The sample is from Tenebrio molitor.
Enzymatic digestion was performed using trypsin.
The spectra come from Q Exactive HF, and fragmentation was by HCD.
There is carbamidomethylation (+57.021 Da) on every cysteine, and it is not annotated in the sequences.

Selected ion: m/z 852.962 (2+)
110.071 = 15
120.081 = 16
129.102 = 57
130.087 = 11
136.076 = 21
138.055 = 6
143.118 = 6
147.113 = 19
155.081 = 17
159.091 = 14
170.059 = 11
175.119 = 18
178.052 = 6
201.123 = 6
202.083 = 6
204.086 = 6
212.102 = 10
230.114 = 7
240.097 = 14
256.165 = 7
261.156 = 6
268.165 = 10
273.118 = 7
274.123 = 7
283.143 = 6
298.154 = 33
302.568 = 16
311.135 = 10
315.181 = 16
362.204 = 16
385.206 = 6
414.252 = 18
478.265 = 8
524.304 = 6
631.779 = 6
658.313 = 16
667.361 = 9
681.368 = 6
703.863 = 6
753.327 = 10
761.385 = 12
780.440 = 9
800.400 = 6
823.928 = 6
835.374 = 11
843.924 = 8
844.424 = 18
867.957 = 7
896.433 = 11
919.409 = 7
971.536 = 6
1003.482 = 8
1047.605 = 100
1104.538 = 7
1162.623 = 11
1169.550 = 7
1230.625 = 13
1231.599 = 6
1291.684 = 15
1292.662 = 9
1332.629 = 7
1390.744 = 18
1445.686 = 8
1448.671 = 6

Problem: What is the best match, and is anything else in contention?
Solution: WKVEDPGIINLQHR
Confidence in the match: 0.99
Other possibilities: none

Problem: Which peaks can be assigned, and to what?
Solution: 1047.61 is y9 | 298.15 is b2-NH3 | 175.12 is y1 | 414.25 is b3 | 1390.74 is y12 | 658.31 is b5 | 315.18 is b2 | 110.07 is imm(H) | 1291.68 is y11 | 159.09 is imm(W) | 1162.62 is y10 | 268.17 is int(PGI) | 780.44 is y6 | 667.36 is y5 | 524.30 is y9++

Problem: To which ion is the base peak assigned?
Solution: m/z 1047.605 is labelled y9, which refers to the last 9 residues (PGIINLQHR), charge 1+.